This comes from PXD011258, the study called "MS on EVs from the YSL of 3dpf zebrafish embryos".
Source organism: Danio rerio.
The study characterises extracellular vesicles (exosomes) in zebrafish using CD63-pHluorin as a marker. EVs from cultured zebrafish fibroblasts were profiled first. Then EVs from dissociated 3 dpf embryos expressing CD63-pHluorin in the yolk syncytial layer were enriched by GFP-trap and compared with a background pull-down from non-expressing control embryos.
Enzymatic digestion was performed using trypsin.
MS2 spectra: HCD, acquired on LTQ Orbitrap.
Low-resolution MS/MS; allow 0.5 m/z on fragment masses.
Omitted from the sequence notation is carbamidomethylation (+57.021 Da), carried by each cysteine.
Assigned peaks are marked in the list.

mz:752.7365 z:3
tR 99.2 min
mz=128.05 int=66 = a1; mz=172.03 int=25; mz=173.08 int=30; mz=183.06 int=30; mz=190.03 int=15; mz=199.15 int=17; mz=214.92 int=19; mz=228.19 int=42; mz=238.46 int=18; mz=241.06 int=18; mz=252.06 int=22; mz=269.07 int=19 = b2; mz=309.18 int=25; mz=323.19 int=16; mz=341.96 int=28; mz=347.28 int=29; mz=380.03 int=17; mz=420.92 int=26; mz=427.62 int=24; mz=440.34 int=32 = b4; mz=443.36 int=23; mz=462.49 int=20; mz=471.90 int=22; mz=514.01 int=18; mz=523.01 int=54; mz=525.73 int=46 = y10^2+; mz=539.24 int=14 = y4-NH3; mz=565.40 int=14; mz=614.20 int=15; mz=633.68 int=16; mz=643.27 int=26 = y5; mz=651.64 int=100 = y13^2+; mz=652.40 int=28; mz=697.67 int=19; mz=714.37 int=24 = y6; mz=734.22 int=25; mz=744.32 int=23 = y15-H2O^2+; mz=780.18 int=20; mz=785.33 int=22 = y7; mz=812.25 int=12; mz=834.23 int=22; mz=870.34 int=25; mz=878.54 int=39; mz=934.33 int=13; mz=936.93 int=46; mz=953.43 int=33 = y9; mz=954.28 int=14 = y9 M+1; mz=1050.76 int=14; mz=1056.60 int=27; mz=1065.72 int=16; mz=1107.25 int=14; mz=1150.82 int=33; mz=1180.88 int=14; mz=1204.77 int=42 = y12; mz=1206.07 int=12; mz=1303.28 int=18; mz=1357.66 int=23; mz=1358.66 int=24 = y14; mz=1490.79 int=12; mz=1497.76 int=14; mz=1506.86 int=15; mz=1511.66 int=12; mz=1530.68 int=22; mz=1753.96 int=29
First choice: [Acetyl]-LLNGTPLFGPPGPPAAASPFHR - 0.80
Neutral mass: 2255.188 Da